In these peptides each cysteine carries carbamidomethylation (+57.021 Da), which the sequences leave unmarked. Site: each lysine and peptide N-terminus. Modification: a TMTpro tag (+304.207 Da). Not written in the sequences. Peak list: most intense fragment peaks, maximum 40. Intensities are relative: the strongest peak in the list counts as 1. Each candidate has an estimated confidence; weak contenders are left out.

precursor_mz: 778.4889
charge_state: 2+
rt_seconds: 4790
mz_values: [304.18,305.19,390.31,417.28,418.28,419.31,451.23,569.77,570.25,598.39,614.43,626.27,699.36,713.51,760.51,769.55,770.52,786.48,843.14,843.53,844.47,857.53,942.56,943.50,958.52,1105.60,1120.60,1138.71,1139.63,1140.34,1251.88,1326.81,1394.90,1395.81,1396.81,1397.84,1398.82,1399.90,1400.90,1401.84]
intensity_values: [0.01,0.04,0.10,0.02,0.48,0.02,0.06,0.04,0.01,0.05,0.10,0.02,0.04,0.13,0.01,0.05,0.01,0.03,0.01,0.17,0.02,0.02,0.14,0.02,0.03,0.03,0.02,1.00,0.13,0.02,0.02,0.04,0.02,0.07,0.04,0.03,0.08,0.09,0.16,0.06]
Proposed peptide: LPVVGSTFK [high]
PTMs: only the fixed ones; Chemical formula: C61[13C]14H124N12[15N]4O18; Precursor mass error: +0.1 ppm; Order not shown by the fragments: P2-V3
Peaks accounted for:
451.23 y1
598.39 y2
699.36 y3
786.48 y4
843.53 y5
942.56 y6
1138.71 y8
569.77 y8^2+
418.28 b1
614.43 b3
713.51 b4
770.52 b5
857.53 b6
958.52 b7
1105.60 b8
1120.60 y8-H2O
390.31 a1
419.31 b1 isotope
844.47 y5 isotope
943.50 y6 isotope
1139.63 y8 isotope

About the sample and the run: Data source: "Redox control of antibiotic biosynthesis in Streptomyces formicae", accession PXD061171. The sample originates from Streptomyces formicae. The sample: material: whole-cell biomass; medium: SFM agar; time: 5 days growth. Proteins were digested with trypsin. Instrument and fragmentation method: Orbitrap Eclipse, CID. Expect fragment mass errors of up to 0.5 m/z.